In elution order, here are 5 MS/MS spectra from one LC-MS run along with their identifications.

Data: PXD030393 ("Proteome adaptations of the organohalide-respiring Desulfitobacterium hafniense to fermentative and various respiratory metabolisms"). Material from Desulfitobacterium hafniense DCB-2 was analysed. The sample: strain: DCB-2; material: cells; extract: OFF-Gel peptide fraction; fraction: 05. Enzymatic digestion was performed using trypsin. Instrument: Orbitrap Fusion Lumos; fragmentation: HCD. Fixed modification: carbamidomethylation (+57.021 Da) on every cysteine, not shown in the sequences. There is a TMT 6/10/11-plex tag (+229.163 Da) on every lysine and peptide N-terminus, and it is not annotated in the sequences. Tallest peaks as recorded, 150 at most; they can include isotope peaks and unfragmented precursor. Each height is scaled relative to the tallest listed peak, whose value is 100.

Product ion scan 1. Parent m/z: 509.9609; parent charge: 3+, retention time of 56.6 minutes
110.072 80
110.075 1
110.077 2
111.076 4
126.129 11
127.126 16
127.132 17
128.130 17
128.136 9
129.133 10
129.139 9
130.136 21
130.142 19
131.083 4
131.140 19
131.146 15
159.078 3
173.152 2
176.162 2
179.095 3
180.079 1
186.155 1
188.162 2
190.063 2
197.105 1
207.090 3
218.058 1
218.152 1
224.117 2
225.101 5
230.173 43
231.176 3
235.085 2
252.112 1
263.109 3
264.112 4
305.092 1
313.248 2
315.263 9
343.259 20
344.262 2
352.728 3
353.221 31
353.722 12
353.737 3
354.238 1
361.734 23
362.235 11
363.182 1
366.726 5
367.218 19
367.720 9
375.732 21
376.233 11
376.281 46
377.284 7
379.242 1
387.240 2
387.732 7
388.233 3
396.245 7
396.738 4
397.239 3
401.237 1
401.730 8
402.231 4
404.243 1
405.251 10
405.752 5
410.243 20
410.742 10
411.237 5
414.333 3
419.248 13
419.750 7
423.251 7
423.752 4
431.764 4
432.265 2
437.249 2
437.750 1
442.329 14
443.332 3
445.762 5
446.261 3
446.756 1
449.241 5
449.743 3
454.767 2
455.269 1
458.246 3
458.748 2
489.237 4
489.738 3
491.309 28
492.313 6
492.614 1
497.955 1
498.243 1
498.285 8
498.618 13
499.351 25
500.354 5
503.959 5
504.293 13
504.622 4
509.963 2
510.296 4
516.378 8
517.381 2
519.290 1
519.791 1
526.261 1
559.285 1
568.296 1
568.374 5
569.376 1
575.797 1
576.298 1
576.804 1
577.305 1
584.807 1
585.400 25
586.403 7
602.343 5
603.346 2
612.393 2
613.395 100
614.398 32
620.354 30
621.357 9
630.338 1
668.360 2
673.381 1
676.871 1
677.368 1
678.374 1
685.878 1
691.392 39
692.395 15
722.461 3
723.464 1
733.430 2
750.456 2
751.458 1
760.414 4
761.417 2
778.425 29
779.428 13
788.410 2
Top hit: LVGNHSAEDK
Probability: 99%
Other possibilities: -
Cleavages seen: 9 of 9 | Precursor neutral mass: 1526.861 Da
Explained peaks:
110.072: Imm-H
111.076: Imm-H M+1
126.129: reporter ion
127.126: reporter ion
127.132: reporter ion
128.130: reporter ion
128.136: reporter ion
129.133: reporter ion
129.139: reporter ion
130.136: reporter ion
130.142: reporter ion
131.083: internal-SA-CO
131.140: reporter ion
131.146: reporter ion
159.078: internal-SA
197.105: internal-HS-CO
207.090: internal-HS-H2O
224.117: internal-NH-CO
225.101: internal-HS
230.173: cleaved tag
231.176: cleaved tag M+1
252.112: internal-NH
315.263: a1+
343.259: b1+
344.262: b1+ M+1
366.726: b5-H2O++
367.218: b5-NH3++
367.720: b5-NH3++ M+1
375.732: b5++
376.233: b5++ M+1
376.281: y1+
377.284: y1+ M+1
410.243: b6-H2O++
410.742: b6-H2O++ M+1
414.333: a2+
419.248: b6++
419.750: b6++ M+1
442.329: b2+
443.332: b2+ M+1
445.762: b7-H2O++
446.261: b7-H2O++ M+1
449.241: y6-H2O++
449.743: y6-H2O++ M+1
454.767: b7++
455.269: b7++ M+1
458.246: y6++
458.748: y6++ M+1
491.309: y2+
492.313: y2+ M+1
499.351: b3+
500.354: b3+ M+1
503.959: precursor-H2O+++
509.963: precursor+++
519.290: b8++
519.791: b8++ M+1
568.296: b9-NH3++
576.804: b9++
577.305: b9++ M+1
584.807: y9-NH3++
585.400: a4+
586.403: a4+ M+1
602.343: y3-H2O+
603.346: y3-H2O+ M+1
613.395: b4+
614.398: b4+ M+1
620.354: y3+
621.357: y3+ M+1
673.381: y4-H2O+
691.392: y4+
692.395: y4+ M+1
722.461: a5+
723.464: a5+ M+1
733.430: b5-NH3+
750.456: b5+
751.458: b5+ M+1
760.414: y5-H2O+
761.417: y5-H2O+ M+1
778.425: y5+
779.428: y5+ M+1

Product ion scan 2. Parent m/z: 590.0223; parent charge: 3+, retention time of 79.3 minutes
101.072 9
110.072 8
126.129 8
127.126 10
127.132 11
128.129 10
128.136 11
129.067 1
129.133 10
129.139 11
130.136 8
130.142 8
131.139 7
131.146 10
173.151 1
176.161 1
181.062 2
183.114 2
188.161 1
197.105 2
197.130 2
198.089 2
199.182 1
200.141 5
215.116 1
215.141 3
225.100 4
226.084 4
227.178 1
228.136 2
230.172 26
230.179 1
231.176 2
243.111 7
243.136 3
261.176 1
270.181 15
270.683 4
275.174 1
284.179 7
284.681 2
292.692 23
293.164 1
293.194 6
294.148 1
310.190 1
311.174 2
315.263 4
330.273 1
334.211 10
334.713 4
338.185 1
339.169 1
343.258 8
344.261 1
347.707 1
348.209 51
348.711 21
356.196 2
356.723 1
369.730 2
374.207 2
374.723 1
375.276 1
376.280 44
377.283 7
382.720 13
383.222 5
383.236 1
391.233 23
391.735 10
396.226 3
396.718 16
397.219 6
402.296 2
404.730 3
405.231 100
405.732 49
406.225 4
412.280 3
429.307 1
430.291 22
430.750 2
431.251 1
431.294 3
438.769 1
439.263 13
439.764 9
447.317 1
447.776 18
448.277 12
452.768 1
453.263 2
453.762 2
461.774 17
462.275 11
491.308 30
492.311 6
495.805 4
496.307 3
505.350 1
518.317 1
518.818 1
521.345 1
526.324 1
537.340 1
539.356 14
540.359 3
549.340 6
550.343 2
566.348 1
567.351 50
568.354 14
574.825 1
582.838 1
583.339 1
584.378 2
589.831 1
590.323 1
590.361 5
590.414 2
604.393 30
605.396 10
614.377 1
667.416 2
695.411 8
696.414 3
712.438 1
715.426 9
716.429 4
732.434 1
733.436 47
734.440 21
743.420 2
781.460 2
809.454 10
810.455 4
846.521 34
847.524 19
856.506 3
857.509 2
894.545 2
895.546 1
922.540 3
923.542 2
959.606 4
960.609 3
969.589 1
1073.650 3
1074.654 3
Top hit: ISHQNIIEIDK
Probability: 99%
Other possibilities: -
Cleavages seen: 10 of 10 | Precursor neutral mass: 1767.045 Da
Explained peaks:
101.072: Imm-Q
110.072: Imm-H
126.129: reporter ion
127.126: reporter ion
127.132: reporter ion
128.129: reporter ion
128.136: reporter ion
129.133: reporter ion
129.139: reporter ion
130.136: reporter ion
130.142: reporter ion
131.139: reporter ion
131.146: reporter ion
197.105: internal-SH-CO
199.182: internal-II-CO
200.141: internal-NI-CO
215.116: internal-QN-CO
215.141: internal-IE-CO
225.100: internal-SH
227.178: internal-II
228.136: internal-NI
230.172: cleaved tag
231.176: cleaved tag M+1
243.111: internal-QN
243.136: internal-IE
275.174: b3-H2O++
284.179: b3++
284.681: b3++ M+1
315.263: a1+
343.258: b1+
344.261: b1+ M+1
348.209: b4++
348.711: b4++ M+1
356.196: internal-QNI
376.280: y1+
377.283: y1+ M+1
396.226: b5-H2O++
396.718: b5-NH3++
397.219: b5-NH3++ M+1
402.296: a2+
405.231: b5++
405.732: b5++ M+1
412.280: b2-H2O+
430.291: b2+
431.294: b2+ M+1
452.768: b6-H2O++
453.263: b6-NH3++
453.762: b6-NH3++ M+1
461.774: b6++
462.275: b6++ M+1
491.308: y2+
492.311: y2+ M+1
518.317: b7++
518.818: b7++ M+1
539.356: a3+
540.359: a3+ M+1
549.340: b3-H2O+
550.343: b3-H2O+ M+1
567.351: b3+
568.354: b3+ M+1
582.838: b8++
583.339: b8++ M+1
604.393: y3+
605.396: y3+ M+1
667.416: a4+
695.411: b4+
696.414: b4+ M+1
715.426: y4-H2O+
716.429: y4-H2O+ M+1
733.436: y4+
734.440: y4+ M+1
781.460: a5+
809.454: b5+
810.455: b5+ M+1
846.521: y5+
847.524: y5+ M+1
894.545: a6+
895.546: a6+ M+1
922.540: b6+
923.542: b6+ M+1
959.606: y6+
960.609: y6+ M+1
1073.650: y7+
1074.654: y7+ M+1

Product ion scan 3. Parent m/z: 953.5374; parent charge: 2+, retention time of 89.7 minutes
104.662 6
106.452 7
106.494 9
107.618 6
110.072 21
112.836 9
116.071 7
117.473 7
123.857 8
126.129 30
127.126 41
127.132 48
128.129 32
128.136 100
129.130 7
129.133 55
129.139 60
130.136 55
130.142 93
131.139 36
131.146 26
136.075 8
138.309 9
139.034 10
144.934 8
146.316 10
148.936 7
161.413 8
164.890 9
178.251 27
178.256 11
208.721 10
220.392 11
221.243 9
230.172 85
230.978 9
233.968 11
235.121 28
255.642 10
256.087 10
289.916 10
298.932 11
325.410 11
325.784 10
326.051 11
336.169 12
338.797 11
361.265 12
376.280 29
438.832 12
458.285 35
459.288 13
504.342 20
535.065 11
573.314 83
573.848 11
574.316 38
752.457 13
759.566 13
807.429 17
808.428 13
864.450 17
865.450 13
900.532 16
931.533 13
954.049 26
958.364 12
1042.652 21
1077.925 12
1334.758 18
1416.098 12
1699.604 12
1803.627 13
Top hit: LDDPHTVFFTQK
Probability: 99%
Other possibilities: -
Cleavages seen: 6 of 11 | Precursor neutral mass: 1905.060 Da
Explained peaks:
110.072: Imm-H
126.129: reporter ion
127.126: reporter ion
127.132: reporter ion
128.129: reporter ion
128.136: reporter ion
129.130: reporter ion
129.133: reporter ion
129.139: reporter ion
130.136: reporter ion
130.142: reporter ion
131.139: reporter ion
131.146: reporter ion
230.172: cleaved tag
336.169: internal-PHT
376.280: y1+
458.285: b2+
459.288: b2+ M+1
504.342: y2+
573.314: b3+
574.316: b3+ M+1
752.457: y4+
807.429: b5+
808.428: b5+ M+1

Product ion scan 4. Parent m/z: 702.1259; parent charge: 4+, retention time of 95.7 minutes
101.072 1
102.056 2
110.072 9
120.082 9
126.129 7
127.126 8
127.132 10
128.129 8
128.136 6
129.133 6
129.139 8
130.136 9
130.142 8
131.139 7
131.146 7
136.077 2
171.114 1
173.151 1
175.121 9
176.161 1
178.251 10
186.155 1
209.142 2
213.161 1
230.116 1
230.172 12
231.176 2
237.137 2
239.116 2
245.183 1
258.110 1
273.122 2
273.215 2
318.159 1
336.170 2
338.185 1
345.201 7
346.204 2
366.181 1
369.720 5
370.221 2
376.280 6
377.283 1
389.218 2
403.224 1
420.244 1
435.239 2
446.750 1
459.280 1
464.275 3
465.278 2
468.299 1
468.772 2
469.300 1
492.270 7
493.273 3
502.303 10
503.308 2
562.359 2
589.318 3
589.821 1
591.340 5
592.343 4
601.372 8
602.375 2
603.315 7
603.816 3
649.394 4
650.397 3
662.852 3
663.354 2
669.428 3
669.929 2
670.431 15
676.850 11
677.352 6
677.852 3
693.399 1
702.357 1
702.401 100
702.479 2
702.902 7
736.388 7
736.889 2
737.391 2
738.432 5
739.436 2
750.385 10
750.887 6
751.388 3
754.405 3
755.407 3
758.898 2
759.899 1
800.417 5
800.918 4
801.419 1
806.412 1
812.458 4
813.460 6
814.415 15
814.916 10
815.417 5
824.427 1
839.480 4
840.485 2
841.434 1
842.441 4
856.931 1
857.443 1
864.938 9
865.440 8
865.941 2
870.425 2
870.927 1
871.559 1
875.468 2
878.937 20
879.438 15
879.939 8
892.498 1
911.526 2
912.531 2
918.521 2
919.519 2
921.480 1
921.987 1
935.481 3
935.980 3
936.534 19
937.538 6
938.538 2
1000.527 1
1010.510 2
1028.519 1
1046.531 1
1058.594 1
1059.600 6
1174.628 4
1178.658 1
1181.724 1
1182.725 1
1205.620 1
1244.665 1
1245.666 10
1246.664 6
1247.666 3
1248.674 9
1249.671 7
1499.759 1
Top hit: TQYNRPSEFFQEIPTHVLVDR
Probability: 99%
Other possibilities: -
Cleavages seen: 15 of 20 | Precursor neutral mass: 2804.474 Da
Explained peaks:
101.072: Imm-Q
102.056: Imm-E
110.072: Imm-H
120.082: Imm-F
126.129: reporter ion
127.126: reporter ion
127.132: reporter ion
128.129: reporter ion
128.136: reporter ion
129.133: reporter ion
129.139: reporter ion
130.136: reporter ion
130.142: reporter ion
131.139: reporter ion
131.146: reporter ion
136.077: Imm-Y
175.121: y1+
209.142: internal-HV-CO
213.161: internal-VL
230.116: internal-QE-CO
230.172: cleaved tag
231.176: cleaved tag M+1
237.137: internal-HV
239.116: internal-TH
258.110: internal-QE
273.122: y2-NH3+
318.159: internal-PTH-H2O
336.170: internal-PTH
338.185: internal-THV
369.720: y6++
370.221: y6++ M+1
389.218: y3+
420.244: y7++
435.239: internal-PTHV
446.750: b5++
459.280: b2+
468.772: y8++
502.303: y4+
503.308: y4+ M+1
601.372: y5+
602.375: y5+ M+1
603.315: b8++
603.816: b8++ M+1
676.850: b9++
677.352: b9++ M+1
677.852: b9++ M+2
736.388: b4+
737.391: b4+ M+1
738.432: y6+
739.436: y6+ M+1
750.385: b10++
750.887: b10++ M+1
751.388: b10++ M+2
814.415: b11++
814.916: b11++ M+1
815.417: b11++ M+2
839.480: y7+
840.485: y7+ M+1
870.425: b12-NH3++
870.927: b12-NH3++ M+1
875.468: b5-NH3+
878.937: b12++
879.438: b12++ M+1
879.939: b12++ M+2
892.498: b5+
918.521: y8-H2O+
919.519: y8-H2O+ M+1
935.481: b13++
935.980: b13++ M+1
936.534: y8+
937.538: y8+ M+1
938.538: y8+ M+2
1178.658: y10+
1205.620: b8+
1499.759: b10+
Looks chimeric with: DFVYSWK, 2+, precursor 701.90. Ions: y1+ 376.280, b2+ 492.270, y2+ 562.359, b3+ 591.340, y3+ 649.394, b4+ 754.405, y4+ 812.458, b5+ 841.434, y5+ 911.526, y6+ 1058.594

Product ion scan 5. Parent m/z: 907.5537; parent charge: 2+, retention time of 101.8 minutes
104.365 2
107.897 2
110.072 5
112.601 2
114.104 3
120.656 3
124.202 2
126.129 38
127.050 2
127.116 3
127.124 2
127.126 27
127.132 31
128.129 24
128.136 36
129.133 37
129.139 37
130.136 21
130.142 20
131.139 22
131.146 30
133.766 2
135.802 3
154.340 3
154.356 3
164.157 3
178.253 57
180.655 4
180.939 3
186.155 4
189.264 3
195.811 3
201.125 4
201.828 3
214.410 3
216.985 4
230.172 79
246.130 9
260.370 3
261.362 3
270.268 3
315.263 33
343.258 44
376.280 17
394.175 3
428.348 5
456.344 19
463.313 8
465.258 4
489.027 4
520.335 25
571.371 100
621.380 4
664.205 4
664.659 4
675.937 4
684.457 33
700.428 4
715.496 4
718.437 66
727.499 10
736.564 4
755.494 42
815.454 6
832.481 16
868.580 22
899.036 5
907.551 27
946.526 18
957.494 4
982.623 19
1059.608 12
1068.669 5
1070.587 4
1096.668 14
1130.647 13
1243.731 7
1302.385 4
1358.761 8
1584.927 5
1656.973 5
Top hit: IIDIALNNPTGSK
Probability: 99%
Other possibilities: -
Cleavages seen: 12 of 12 | Precursor neutral mass: 1813.093 Da
Explained peaks:
126.129: reporter ion
127.124: reporter ion
127.126: reporter ion
127.132: reporter ion
128.129: reporter ion
128.136: reporter ion
129.133: reporter ion
129.139: reporter ion
130.136: reporter ion
130.142: reporter ion
131.139: reporter ion
131.146: reporter ion
230.172: cleaved tag
315.263: a1+
343.258: b1+
376.280: y1+
428.348: a2+
456.344: b2+
463.313: y2+
465.258: y7-NH3++
520.335: y3+
571.371: b3+
621.380: y4+
684.457: b4+
700.428: y5-H2O+
718.437: y5+
727.499: a5+
755.494: b5+
815.454: y6-NH3+
832.481: y6+
868.580: b6+
899.036: precursor-NH3++
907.551: precursor++
946.526: y7+
982.623: b7+
1059.608: y8+
1068.669: a8+
1096.668: b8+
1130.647: y9+
1243.731: y10+
1358.761: y11+